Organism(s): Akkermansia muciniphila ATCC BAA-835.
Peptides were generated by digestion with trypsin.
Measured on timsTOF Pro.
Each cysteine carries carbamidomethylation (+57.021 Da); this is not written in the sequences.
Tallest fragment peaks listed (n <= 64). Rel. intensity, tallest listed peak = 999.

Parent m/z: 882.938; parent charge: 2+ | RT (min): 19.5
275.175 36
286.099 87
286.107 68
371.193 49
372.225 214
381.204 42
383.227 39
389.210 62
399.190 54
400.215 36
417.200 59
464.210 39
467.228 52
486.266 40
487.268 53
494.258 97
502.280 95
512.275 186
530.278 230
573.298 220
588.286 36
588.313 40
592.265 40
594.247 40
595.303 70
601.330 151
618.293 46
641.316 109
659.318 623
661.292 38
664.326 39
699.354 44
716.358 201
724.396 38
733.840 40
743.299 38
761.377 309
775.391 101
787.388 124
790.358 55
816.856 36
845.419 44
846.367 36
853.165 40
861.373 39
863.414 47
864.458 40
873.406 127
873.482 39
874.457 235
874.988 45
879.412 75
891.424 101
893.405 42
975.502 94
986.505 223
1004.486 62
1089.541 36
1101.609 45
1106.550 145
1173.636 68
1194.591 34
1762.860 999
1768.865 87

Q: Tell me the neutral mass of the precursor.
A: The value is 1763.861 Da, the product of (m/z − 1.00728) and 2.

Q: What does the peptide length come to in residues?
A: 16 residues long.

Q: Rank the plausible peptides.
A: {"ESSLLEMTLTSSNPQK": 0.99}

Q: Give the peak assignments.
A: 275.175 = y2 | 372.225 = y3 | 486.266 = y4 | 573.298 = y5 | 761.377 = y7 | 874.457 = y8 | 975.502 = y9 | 1106.550 = y10 | 618.293 = y11 2+ | 417.200 = b4 | 530.278 = b5 | 659.318 = b6 | 790.358 = b7 | 891.424 = b8 | 1004.486 = b9 | 1089.541 = y10-NH3 | 286.107 = b3-H2O | 399.190 = b4-H2O | 512.275 = b5-H2O | 641.316 = b6-H2O | 873.406 = b8-H2O | 986.505 = b9-H2O | 863.414 = a8

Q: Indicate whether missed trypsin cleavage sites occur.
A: None.

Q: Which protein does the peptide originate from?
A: non-specific protein-tyrosine kinase (Amuc_2078, B2UPB6), residues 234 to 249.

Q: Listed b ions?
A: b4, b5, b6, b7, b8 and b9.